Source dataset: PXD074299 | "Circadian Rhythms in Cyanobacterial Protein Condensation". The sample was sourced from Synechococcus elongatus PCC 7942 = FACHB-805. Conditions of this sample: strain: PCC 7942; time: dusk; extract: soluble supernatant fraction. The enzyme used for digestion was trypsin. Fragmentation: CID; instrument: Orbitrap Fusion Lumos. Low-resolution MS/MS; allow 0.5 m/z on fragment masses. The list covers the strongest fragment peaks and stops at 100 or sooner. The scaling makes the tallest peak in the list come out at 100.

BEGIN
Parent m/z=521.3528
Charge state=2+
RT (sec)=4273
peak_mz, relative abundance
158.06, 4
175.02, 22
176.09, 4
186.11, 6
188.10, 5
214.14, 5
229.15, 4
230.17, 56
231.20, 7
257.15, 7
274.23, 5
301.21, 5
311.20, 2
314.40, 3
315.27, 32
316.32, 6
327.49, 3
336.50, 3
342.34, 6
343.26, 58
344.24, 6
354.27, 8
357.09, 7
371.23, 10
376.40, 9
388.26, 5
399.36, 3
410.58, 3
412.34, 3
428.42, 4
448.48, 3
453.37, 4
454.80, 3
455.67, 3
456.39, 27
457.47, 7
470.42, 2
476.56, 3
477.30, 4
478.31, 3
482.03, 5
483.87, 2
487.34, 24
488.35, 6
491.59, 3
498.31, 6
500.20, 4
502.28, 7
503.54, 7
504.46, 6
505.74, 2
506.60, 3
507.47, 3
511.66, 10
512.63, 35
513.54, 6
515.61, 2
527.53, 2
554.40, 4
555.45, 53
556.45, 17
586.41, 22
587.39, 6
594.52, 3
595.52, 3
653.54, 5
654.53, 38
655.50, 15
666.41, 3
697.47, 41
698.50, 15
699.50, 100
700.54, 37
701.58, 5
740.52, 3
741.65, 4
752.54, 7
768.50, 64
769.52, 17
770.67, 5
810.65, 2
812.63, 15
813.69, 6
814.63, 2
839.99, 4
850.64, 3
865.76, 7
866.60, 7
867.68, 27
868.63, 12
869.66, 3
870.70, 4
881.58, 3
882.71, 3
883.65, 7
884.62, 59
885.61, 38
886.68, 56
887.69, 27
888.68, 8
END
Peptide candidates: {"[TMT6plex]-ILVVNVR": 0.99}
Modifications: a TMT 6/10/11-plex tag on the N-terminus | Molecular formula: C45[13C]4H89N12[15N]O11 | Error: +0.1 ppm | Matched intensity: 52% | Backbone bonds with an ion: 6 of 6 | From protein: Phycobiliprotein ApcE (apcE, P28035) | Organism: Synechococcus sp. | Measured neutral mass: 1040.691 Da
Ion assignments: 699.50 y6; 768.50 b5; 343.26 b1; 555.45 b3; 654.53 b4; 700.54 y6 13C; 512.63 precursor-H2O++; 315.27 a1; 456.39 b2; 867.68 b6; 487.34 y4; 175.02 y1; 586.41 y5; 556.45 b3 13C; 769.52 b5 13C; 655.50 b4 13C; 868.63 b6 13C; 371.23 y3-NH3; 257.15 y2-NH3; 457.47 b2 13C; 587.39 y5 13C; 488.35 y4 13C; 388.26 y3; 274.23 y2; 428.42 a2; 850.64 b6-NH3; 527.53 a3